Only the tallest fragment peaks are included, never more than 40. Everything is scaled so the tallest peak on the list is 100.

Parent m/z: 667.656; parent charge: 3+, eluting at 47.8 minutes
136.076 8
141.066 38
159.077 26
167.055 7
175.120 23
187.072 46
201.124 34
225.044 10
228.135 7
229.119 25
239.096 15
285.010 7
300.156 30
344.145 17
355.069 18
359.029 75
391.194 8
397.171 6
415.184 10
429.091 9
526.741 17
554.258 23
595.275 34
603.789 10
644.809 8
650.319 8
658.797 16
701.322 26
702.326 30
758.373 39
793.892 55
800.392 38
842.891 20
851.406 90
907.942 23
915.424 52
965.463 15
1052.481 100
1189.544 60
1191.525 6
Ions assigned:
136.076,imm Y
159.077,a2
175.120,y1
187.072,b2
201.124,internal DL-CO
228.135,internal LN
229.119,internal DL
300.156,b3
344.145,internal DLD
391.194,y3
397.171,b4-H2O
415.184,b4
526.741,y8^2
554.258,y4
595.275,y9^2
644.809,y10^2
701.322,y5
758.373,y12^2
793.892,y13^2
800.392,y6
842.891,y14-NH3^2
851.406,y14^2
907.942,y15^2
915.424,y7
965.463,y16^2
1052.481,y8
1189.544,y9
Candidate peptides:
  ADLDALNVHHDVFYSER, probability 99%
Organism: Brucella abortus; Observed mass: 1999.946 Da; Order taken from the database: L6-N7, S15-E16

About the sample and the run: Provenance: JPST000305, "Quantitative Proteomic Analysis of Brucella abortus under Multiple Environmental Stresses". Sample from Brucella abortus. Digestion protease: trypsin. The measurements were made on Q Exactive.